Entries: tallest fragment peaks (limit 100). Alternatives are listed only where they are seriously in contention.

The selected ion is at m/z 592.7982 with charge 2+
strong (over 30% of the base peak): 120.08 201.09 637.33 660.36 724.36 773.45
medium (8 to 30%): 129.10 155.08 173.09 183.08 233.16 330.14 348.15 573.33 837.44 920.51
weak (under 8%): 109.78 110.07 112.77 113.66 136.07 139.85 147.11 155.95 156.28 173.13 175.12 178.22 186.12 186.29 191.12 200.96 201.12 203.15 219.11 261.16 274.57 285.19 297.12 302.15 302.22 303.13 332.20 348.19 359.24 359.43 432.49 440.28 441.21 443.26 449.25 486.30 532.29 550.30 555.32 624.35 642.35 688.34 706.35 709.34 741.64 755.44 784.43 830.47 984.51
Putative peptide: EAFLSSTM(ox)VR(me2) 0.90
Chemical formula: C51H85N13O17S
Mass error: -7.5 ppm
Explained intensity: 86%
Protein match: Nickel-dependent hydrogenase, large subunit (Fjoh_3907, A5FD05)
Fragment assignments: {"y1": 203.15, "y2": 302.22, "y3": 449.25, "y4": 550.30, "y5": 637.33, "y6": 724.36, "y7": 837.44, "y8": 984.51, "b2": 201.09, "b3": 348.15, "y1-17": 186.12, "y2-17": 285.19, "y4-64": 486.30, "y4-18": 532.29, "y5-64": 573.33, "y6-64": 660.36, "y6-18": 706.35, "y7-64": 773.45, "y8-64": 920.51, "b2-18": 183.08, "b3-18": 330.14, "a2": 173.09, "int. LS-28": 173.13, "int. AF-28": 191.12, "int. LS": 201.12, "int. AF": 219.11, "int. FL-28": 233.16, "int. FL": 261.16, "int. AFL": 332.20, "int. FLS": 348.19, "Imm-F": 120.08}

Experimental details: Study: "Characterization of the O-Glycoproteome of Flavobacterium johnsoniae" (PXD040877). Sample organism: Flavobacterium johnsoniae UW101. Conditions of this sample: strain: UW101; material: soluble fraction; extract: SDS-PAGE gel bands, trypsin digest. The protease here was trypsin. MS/MS acquired on Orbitrap Fusion Lumos.